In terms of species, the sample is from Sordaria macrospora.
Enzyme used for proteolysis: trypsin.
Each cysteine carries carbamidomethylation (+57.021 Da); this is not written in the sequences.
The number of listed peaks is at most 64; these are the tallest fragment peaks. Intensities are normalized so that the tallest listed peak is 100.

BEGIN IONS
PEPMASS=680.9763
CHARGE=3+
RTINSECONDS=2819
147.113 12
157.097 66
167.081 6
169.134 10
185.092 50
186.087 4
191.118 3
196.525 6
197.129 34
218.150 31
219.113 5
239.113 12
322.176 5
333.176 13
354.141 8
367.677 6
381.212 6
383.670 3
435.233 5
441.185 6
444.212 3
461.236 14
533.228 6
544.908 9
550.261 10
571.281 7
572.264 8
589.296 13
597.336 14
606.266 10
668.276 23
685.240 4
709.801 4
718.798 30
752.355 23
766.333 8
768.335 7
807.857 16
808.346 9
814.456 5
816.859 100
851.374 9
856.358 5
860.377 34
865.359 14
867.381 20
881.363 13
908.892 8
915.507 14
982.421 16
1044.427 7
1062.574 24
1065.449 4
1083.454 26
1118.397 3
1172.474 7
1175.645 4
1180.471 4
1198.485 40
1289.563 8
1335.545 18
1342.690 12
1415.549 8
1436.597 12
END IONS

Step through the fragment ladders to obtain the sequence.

Precursor record: m/z 680.9763 | charge 3+ | neutral mass 2039.907 Da.

Reading from the C-terminal end, the y series starts at water plus a proton (19.018):
y1 147.113: +128.095 = K
y2 218.150: +71.037 = A
y3 333.176: +115.026 = D
y4 461.236: +128.060 = Q
y5 589.296: +128.060 = Q
y6 752.355: +163.059 = Y
y7 867.381: +115.026 = D
y8 982.421: +115.040 = D
y9 1083.454: +101.033 = T
y10 1198.485: +115.031 = D
y11 1335.545: +137.060 = H
y12 1436.597: +101.052 = T
How far from the last y ion to MH+? 604.32 = a stretch of undetermined residues

b series, reading in from the N-terminus, initial value a proton (1.007):
b 322.176: +321.169 = a stretch of undetermined residues
b 1289.563: +967.387 = a stretch of undetermined residues

Between the cleavages of b 322.176 and y 1436.597, by the precursor mass: 283.15 = possibly P + W (order not shown)

Combined: <321.169><283.15>THDTDDYQQDAK. These steps give only the mass of each gap.

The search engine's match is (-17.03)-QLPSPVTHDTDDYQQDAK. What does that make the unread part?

Gap 321.169 -> (-17.03)-QLP (321.169)
Gap 283.15 -> SPV (283.153)
Peptide mass: 2039.907 Da (calculated).

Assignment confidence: 0.99
Interpreted peaks: 147.113 is y1+ | 218.150 is y2+ | 333.176 is y3+ | 461.236 is y4+ | 589.296 is y5+ | 752.355 is y6+ | 867.381 is y7+ | 982.421 is y8+ | 1083.454 is y9+ | 1198.485 is y10+ | 1335.545 is y11+ | 668.276 is y11++ | 1436.597 is y12+ | 718.798 is y12++ | 768.335 is y13++ | 816.859 is y14++ | 860.377 is y15++ | 322.176 is b3+ | 1289.563 is b12+ | 444.212 is y4-NH3+ | 571.281 is y5-H2O+ | 572.264 is y5-NH3+ | 367.677 is y6-H2O++ | 1065.449 is y9-H2O+ | 533.228 is y9-H2O++ | 1180.471 is y10-H2O+ | 709.801 is y12-H2O++ | 807.857 is y14-H2O++ | 808.346 is y14-NH3++ | 851.374 is y15-H2O++ | 197.129 is a2+ | 157.097 is int(PS-CO) | 167.081 is int(PS-H2O) | 185.092 is int(PS) | 239.113 is int(TH) | 354.141 is int(THD) | 381.212 is int(PSPV) | 435.233 is int(PVTH) | 550.261 is int(PVTHD)